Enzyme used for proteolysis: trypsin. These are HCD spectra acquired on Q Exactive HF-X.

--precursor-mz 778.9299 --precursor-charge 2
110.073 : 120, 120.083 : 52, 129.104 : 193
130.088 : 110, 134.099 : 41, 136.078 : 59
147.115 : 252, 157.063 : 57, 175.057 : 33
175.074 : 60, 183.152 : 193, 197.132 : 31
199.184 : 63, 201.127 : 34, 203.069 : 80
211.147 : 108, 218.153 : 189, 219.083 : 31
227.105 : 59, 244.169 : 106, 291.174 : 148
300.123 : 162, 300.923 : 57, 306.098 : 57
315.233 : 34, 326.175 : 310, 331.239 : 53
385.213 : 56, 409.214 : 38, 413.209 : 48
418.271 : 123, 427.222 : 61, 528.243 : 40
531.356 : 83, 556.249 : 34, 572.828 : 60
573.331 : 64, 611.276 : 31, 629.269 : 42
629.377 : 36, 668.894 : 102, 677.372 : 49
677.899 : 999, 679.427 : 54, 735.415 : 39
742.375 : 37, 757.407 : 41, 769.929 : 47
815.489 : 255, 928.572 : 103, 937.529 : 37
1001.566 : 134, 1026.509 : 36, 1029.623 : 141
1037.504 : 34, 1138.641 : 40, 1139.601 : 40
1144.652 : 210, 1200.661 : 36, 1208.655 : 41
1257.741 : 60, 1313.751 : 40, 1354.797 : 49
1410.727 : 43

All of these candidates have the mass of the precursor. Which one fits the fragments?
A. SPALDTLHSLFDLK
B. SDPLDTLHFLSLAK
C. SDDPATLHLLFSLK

B
Count of matched b and y ions: 3 for A, 19 for B and 6 for C.

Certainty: very high, 99%
What each peak is: y12^2 at 677.899; int DPL at 326.175; y7 at 815.489; y1 at 147.115; y10 at 1144.652; int PL-CO at 183.152; y1-H2O at 129.104; y2 at 218.153; b3 at 300.123; y9 at 1029.623; y4 at 418.271; H immonium at 110.073; y1-NH3 at 130.088; int PL at 211.147; y8 at 928.572; y12-H2O^2 at 668.894; y5 at 531.356; b2 at 203.069; y10^2 13C at 573.331; int PLDT at 427.222; y11 at 1257.741; y10^2 at 572.828; a2 at 175.074; a4 at 385.213; y3 at 331.239; F immonium at 120.083; int PLDTLH at 677.372; y12 at 1354.797; b4 at 413.209; precursor-H2O^2 at 769.929; y13^2 at 735.415; b7 at 742.375; y11^2 at 629.377; b9 at 1026.509; y2-NH3 at 201.127; b6-H2O at 611.276